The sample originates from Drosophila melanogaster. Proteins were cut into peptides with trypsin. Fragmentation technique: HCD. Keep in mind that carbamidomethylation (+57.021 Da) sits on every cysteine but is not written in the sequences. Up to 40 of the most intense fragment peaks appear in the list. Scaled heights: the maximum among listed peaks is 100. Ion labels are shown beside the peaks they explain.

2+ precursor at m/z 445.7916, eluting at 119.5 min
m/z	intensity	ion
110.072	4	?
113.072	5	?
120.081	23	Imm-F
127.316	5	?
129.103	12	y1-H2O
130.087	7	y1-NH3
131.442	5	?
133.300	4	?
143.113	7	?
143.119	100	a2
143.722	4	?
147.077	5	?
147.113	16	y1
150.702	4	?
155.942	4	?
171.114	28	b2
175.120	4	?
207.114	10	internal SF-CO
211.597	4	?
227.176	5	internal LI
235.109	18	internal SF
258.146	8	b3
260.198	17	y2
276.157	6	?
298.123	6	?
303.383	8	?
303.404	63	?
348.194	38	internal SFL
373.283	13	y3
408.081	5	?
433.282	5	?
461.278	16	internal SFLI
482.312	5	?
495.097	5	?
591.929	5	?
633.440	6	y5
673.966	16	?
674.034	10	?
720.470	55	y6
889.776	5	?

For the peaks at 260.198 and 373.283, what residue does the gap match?
They sit 113.085 apart, and that matches leucine or isoleucine (L/I) (residue mass 113.084).

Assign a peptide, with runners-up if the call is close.
AVSFLILK [98%]

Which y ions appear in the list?
y1, y2, y3, y5 and y6.

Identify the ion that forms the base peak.
The peak at m/z 143.119 comes from a2, that is, the first 2 residues (AV), charge 1+, minus CO.

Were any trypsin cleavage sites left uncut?
No missed cleavages.

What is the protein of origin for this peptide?
MICOS complex subunit MIC10 (Mic10b, Q8SY69), residues 36 to 43.